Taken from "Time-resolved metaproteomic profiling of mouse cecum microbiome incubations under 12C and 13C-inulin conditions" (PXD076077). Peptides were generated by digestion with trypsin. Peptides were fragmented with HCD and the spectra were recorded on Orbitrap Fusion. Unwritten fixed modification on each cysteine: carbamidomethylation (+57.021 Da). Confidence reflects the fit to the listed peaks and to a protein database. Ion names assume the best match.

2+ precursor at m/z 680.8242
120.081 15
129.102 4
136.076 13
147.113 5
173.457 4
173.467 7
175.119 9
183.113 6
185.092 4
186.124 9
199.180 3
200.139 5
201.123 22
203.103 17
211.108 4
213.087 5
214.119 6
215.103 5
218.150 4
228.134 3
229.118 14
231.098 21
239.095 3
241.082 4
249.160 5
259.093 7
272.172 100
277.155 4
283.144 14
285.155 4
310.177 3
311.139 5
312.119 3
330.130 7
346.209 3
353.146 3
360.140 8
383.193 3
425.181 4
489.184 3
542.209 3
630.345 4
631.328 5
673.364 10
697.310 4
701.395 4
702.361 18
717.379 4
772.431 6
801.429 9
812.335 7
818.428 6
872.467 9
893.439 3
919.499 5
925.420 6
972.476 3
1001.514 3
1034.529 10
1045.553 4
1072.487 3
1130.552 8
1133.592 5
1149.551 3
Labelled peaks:
m/z 272.172: y2
m/z 201.123: ID-CO internal
m/z 231.098: b2
m/z 702.361: y6
m/z 203.103: a2
m/z 229.118: ID internal
m/z 175.119: y1
m/z 801.429: y7
m/z 872.467: y8
m/z 360.140: b3
m/z 1130.552: y10
m/z 259.093: EE internal
m/z 330.130: EEA internal
m/z 213.087: b2-H2O
m/z 631.328: y5
m/z 241.082: EE-H2O internal
m/z 542.209: b5-H2O
m/z 489.184: b4
m/z 312.119: EEA-H2O internal
m/z 1001.514: y9
First choice: TEEEAVAMIDPR
Assignment confidence: 0.99
Modified residues: none; Formula: C56H93N15O22S; Calculated monoisotopic mass: 1359.6340 Da; Precursor error: -0.1 ppm; Cleavages seen: 8 of 11; Measured neutral mass: 1359.634 Da; Order taken from the database: T1-E2, M8-D10